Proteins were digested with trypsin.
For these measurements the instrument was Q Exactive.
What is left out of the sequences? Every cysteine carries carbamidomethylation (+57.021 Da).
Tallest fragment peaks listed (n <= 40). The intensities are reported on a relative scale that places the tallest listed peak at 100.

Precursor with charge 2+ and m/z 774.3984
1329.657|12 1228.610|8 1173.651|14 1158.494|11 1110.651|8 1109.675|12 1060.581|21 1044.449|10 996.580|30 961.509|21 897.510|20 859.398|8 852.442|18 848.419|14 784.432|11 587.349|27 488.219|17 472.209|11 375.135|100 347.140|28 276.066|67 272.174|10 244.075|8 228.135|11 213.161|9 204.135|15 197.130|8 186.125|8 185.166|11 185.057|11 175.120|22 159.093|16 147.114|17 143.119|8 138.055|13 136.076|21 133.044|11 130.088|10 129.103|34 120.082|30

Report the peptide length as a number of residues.
It has 13 residues.

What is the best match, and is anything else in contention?
1) CDVIVINM(ox)PLTEK | 99%

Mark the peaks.
y_1-H2O at 129.103, y_1-NH3 at 130.088, a_1 at 133.044, y_1 at 147.114, int. VI-CO at 185.166, int. VI at 213.161, int. IN at 228.135, b_2 at 276.066, a_3 at 347.140, b_3 at 375.135, b_4 at 488.219, y_5 at 587.349, y_7 at 848.419, y_8-CH4SO at 897.510, y_8 at 961.509, y_9-CH4SO at 996.580, y_9 at 1060.581, y_10 at 1173.651